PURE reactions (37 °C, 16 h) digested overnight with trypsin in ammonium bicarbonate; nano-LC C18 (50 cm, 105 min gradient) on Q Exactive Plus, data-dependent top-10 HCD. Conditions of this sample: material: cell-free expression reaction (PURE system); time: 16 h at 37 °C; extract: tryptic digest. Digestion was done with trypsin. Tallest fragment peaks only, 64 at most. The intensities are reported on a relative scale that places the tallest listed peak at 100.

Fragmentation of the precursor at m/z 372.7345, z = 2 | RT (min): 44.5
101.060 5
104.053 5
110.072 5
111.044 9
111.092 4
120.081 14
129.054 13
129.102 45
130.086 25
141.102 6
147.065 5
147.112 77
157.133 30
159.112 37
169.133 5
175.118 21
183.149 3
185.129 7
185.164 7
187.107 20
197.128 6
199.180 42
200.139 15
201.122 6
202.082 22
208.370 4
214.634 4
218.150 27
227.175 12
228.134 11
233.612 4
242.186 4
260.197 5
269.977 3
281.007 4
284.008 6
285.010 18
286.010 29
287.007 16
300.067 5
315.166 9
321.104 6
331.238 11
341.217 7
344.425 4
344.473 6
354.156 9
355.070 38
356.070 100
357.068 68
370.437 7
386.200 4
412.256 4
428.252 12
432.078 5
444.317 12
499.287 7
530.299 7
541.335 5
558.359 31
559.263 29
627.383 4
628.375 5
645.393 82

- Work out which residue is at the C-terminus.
  Lysine (K)

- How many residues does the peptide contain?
  7 residues in total.

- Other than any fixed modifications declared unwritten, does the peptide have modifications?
  The answer is no.

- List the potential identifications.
  VSNILAK
Assignment confidence: 99%
Alternative assignments: none

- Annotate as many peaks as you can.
  y6: 645.39
y1: 147.11
y1-H2O: 129.10
a2: 159.11
y5: 558.36
y2: 218.15
y1-NH3: 130.09
b2: 187.11
y2-H2O: 200.14
internal SNIL: 428.25
y4: 444.32
y3: 331.24
internal SNI: 315.17
internal NIL: 341.22
y2-NH3: 201.12
y5-NH3: 541.34
y6-NH3: 628.38
y6-H2O: 627.38
internal NILA: 412.26

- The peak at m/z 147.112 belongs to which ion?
  That peak, m/z 147.112, is y1: the last residue (K), charge 1+.